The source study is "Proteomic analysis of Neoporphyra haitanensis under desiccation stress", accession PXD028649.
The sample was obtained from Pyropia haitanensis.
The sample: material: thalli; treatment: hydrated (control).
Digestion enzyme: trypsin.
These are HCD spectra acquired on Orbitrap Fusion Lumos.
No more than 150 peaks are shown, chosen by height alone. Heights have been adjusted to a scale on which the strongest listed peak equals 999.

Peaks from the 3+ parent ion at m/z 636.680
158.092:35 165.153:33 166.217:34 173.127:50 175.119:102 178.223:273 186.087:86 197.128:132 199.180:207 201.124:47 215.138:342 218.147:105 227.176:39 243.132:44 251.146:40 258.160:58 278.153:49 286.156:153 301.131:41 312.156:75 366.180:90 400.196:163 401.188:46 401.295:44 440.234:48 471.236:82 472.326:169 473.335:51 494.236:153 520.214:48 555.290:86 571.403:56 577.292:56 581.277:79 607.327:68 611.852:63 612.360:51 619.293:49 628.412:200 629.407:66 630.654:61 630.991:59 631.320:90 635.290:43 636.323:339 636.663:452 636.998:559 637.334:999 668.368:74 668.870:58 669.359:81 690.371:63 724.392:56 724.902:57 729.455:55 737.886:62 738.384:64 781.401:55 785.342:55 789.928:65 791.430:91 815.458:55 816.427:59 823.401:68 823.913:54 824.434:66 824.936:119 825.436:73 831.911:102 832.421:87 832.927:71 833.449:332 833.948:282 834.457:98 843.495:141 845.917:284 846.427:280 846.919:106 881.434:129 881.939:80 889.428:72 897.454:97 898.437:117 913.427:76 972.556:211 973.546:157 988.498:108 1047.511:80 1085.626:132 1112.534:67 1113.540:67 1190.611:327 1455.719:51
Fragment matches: y1 (175.119), y3 (401.295), y4 (472.326), y5 (571.403), y6 (628.412), y7 (729.455), y8 (843.495), y9 (972.556), y10 (1085.626), y11^2+ (611.852), y14^2+ (789.928), y15^2+ (833.449), b2 (243.132), b7 (823.401), y1-NH3 (158.092), y13-H2O^2+ (724.392), y15-H2O^2+ (824.434), y15-NH3^2+ (824.936), b3-H2O (312.156), b9-H2O (1047.511), b10-H2O^2+ (581.277), a2 (215.138), internal LENH (494.236), y4 M+1 (473.335), y15-NH3^2+ M+1 (825.436), y15^2+ M+1 (833.948), y15^2+ M+2 (834.457)
Best match: EISLENHIENTGVALIR
Assignment confidence: near certain, 99%
Theoretical neutral mass: 1907.0112 Da | Share of listed intensity explained: 29% | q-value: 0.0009 | Measured neutral mass: 1907.018 Da